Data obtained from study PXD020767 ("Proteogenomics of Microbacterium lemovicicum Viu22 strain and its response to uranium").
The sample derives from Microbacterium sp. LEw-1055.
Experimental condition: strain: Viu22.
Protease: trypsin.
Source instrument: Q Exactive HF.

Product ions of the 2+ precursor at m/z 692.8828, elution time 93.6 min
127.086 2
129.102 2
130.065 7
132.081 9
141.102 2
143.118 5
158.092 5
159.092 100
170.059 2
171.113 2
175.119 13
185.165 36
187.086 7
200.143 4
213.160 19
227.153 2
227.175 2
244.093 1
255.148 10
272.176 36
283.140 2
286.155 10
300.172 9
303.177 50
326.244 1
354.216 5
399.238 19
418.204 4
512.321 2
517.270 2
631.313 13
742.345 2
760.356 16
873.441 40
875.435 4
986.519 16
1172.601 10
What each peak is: {"158.092": "y1-NH3", "159.092": "W immonium", "175.119": "y1", "185.165": "a2", "213.160": "b2", "227.175": "int IL", "244.093": "int EN", "272.176": "int WI-CO", "286.155": "int VW", "300.172": "int WI", "303.177": "y3", "399.238": "b3", "418.204": "y4", "512.321": "b4", "517.270": "y5", "631.313": "y6", "742.345": "y7-H2O", "760.356": "y7", "873.441": "y8", "986.519": "y9", "1172.601": "y10"}
Best match: IVWILENVDGAR
Chance of being right: 99%
Modified residues: none
Elemental formula: C63H101N17O18
Calculated mass: 1383.7510 Da
Cleavages seen: 9 of 11
Protein: Glycerol kinase (glpK, A0A147EXN0)
Neutral mass: 1383.751 Da